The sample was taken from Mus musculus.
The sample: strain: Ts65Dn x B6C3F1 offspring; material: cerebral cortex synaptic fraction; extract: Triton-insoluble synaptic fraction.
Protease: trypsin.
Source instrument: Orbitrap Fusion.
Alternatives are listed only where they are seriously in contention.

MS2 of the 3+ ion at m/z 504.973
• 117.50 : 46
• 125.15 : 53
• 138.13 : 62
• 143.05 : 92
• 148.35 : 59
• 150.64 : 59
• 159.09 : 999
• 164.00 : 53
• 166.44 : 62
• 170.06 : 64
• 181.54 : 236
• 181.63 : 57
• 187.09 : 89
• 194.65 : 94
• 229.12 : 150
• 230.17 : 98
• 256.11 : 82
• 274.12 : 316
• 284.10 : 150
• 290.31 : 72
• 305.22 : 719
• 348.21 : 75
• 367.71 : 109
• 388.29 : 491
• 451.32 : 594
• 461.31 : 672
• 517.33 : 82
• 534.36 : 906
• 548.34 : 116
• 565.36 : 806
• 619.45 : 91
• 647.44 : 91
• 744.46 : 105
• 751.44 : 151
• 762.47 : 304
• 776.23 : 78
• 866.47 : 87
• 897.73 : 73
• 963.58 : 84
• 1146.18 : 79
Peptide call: TK[TMTpro]IDWNK[TMTpro] 99%
Mods: a TMTpro tag on K2 and a TMTpro tag on K7
Chemical formula: C57[13C]14H115N13[15N]4O18
Monoisotopic mass: 1511.8957 Da
Bond coverage: 5 of 6
Order taken from the database: T1-K2
Peak identities:
- y1, 451.32
- y2, 565.36
- y3, 751.44
- y4, 866.47
- b2, 534.36
- b3, 647.44
- b4, 762.47
- y2-17, 548.34
- y3-17^2, 367.71
- b2-17, 517.33
- b4-18, 744.46
- a3, 619.45
- int ID, 229.12
- W immonium, 159.09
- intact tag, 305.22